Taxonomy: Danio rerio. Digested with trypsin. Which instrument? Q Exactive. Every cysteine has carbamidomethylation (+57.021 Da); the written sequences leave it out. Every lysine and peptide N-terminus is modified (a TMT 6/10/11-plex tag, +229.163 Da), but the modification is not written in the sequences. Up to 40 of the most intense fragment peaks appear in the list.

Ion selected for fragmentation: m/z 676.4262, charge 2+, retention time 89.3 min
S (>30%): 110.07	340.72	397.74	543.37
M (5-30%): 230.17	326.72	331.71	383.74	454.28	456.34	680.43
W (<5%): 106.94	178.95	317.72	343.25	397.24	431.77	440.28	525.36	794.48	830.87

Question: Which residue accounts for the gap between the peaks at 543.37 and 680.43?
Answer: The interval measures 137.06 and matches histidine (H), residue mass 137.06.

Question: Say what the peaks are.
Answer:
343.25	b1
456.34	b2
543.37	b3
680.43	b4
794.48	b5
397.74	b5 2+
454.28	b6 2+
525.36	b3-H2O
110.07	Imm-H
230.17	cleaved tag

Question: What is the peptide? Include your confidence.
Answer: ILSHNILVTL, near certain, 99%

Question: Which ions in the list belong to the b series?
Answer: b1, b2, b3, b4, b5 and b6.

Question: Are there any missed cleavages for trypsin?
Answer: The peptide contains none.

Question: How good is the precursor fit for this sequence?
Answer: Since the calculated m/z is 676.4292, the error works out to -4.4 ppm.